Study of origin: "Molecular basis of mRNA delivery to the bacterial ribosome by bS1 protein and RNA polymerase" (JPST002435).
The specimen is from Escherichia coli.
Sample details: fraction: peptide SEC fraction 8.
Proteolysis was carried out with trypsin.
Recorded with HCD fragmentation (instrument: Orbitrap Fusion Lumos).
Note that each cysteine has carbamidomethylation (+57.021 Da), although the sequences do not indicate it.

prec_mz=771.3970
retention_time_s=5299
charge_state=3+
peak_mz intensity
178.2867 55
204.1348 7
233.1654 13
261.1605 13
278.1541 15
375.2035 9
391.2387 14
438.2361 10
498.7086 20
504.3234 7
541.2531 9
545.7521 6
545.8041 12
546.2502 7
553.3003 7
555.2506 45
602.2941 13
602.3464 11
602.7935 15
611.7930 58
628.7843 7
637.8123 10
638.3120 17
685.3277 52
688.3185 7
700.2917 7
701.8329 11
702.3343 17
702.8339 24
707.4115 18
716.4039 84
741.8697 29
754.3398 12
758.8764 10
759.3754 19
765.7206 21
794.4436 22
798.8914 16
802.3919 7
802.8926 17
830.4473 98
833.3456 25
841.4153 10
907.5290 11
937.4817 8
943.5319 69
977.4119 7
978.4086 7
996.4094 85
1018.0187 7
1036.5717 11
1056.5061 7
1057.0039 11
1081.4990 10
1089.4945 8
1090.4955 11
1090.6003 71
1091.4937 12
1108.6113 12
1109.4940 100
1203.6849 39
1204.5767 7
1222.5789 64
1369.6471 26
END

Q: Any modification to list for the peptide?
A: The answer is no.

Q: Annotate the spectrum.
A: 278.1541: y2, 391.2387: y3, 504.3234: y4, 716.4039: y6, 830.4473: y7, 943.5319: y8, 1090.6003: y9, 545.8041: y9^2, 1203.6849: y10, 602.3464: y10^2, 833.3456: b7, 996.4094: b8, 498.7086: b8^2, 1109.4940: b9, 555.2506: b9^2, 1222.5789: b10, 611.7930: b10^2, 1369.6471: b11, 685.3277: b11^2, 741.8697: b12^2, 798.8914: b13^2, 1018.0187: b17^2, 1091.4937: b9-18, 546.2502: b9-18^2, 1204.5767: b10-18, 602.7935: b10-18^2, 1081.4990: a9, 765.7206: precursor-17^3, 233.1654: LF-28 internal, 261.1605: LF internal, 375.2035: FLN internal

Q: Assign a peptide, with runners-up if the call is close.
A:
- YRPADDDYILFLNPDIIMK, probability 99%